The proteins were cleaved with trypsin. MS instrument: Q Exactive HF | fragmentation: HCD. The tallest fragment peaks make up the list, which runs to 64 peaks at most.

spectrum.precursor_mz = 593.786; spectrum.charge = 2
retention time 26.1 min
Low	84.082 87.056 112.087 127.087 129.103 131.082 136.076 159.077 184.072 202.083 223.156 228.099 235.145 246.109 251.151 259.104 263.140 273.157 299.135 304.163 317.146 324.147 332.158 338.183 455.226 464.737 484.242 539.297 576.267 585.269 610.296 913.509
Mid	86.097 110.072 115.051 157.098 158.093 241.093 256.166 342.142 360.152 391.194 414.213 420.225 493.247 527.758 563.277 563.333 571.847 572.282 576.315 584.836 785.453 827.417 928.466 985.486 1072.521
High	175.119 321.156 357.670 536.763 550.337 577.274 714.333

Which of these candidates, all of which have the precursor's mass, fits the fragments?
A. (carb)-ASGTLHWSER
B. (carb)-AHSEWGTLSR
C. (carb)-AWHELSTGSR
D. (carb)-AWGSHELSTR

Choose A, (carb)-ASGTLHWSER.

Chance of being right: 90%
Peak assignments: 86.097 -> immonium L/I; 87.056 -> a1; 110.072 -> immonium H; 112.087 -> immonium R-NH3; 115.051 -> b1; 131.082 -> int(GT-CO); 158.093 -> y1-NH3; 159.077 -> int(GT); 175.119 -> y1; 184.072 -> b2-H2O; 202.083 -> b2; 223.156 -> int(LH-CO); 228.099 -> int(SGT-H2O); 241.093 -> b3-H2O; 246.109 -> int(SGT); 251.151 -> int(LH); 259.104 -> b3; 304.163 -> y2; 324.147 -> int(HW); 332.158 -> a4; 342.142 -> b4-H2O; 357.670 -> y5²⁺; 360.152 -> b4; 391.194 -> y3; 414.213 -> y6²⁺; 455.226 -> b5-H2O; 464.737 -> y7²⁺; 484.242 -> y8-H2O²⁺; 493.247 -> y8²⁺; 527.758 -> y9-H2O²⁺; 536.763 -> y9²⁺; 577.274 -> y4; 585.269 -> prec-NH3²⁺; 610.296 -> b6; 714.333 -> y5; 827.417 -> y6; 928.466 -> y7; 985.486 -> y8; 1072.521 -> y9